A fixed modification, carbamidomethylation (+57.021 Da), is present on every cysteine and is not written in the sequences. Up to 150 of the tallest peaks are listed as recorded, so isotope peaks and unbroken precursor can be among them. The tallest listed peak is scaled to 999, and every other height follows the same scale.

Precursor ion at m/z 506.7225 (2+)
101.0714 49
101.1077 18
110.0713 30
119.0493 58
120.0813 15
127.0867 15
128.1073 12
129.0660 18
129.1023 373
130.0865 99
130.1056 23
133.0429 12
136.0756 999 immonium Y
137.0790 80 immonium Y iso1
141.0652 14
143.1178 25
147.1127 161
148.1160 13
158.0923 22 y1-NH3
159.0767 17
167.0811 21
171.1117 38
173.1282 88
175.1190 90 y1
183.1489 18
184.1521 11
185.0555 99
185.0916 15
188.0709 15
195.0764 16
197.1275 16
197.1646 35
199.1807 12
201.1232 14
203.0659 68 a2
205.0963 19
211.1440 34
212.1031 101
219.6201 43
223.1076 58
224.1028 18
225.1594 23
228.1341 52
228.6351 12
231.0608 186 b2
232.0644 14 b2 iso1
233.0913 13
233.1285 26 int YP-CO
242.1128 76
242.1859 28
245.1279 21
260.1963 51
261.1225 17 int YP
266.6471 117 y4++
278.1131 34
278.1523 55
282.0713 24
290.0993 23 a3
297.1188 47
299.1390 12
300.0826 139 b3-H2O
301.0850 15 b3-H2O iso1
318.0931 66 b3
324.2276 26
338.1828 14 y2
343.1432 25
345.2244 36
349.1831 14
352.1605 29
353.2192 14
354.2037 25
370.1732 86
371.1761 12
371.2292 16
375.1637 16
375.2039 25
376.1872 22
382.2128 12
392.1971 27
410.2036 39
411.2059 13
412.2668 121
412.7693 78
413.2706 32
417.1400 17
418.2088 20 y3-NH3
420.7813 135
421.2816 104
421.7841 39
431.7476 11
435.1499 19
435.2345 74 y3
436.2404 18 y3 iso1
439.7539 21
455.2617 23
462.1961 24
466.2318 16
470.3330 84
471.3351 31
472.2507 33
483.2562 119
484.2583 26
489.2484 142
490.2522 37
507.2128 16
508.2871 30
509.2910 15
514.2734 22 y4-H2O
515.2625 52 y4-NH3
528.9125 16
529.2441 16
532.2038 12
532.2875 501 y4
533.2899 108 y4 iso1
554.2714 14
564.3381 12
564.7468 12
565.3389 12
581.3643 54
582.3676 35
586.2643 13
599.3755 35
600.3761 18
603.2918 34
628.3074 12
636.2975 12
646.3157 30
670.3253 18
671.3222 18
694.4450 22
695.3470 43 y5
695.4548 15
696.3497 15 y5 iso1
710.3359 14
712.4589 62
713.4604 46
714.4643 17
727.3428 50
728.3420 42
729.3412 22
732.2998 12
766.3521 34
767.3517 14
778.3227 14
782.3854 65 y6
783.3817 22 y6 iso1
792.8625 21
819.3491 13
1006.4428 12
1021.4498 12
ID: DDSYPPYR
Match confidence: confident
Theoretical neutral mass: 1011.4298 Da
Precursor mass error: +0.7 ppm
Explained intensity: 39%
Backbone bonds with an ion: 6 of 7
Protein match: Venom factor isoform X1 (LOC106592053, A0ABM3DZ83)
Residues: 1165-1172

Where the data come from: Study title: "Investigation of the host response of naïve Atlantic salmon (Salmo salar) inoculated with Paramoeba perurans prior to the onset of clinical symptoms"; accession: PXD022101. The sample was prepared from Salmo salar. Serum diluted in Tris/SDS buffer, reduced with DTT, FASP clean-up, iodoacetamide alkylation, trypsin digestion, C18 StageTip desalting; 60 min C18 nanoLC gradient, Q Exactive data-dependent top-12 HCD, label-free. Protease for the digest: trypsin. The instrument was Q Exactive, and the fragmentation method was HCD.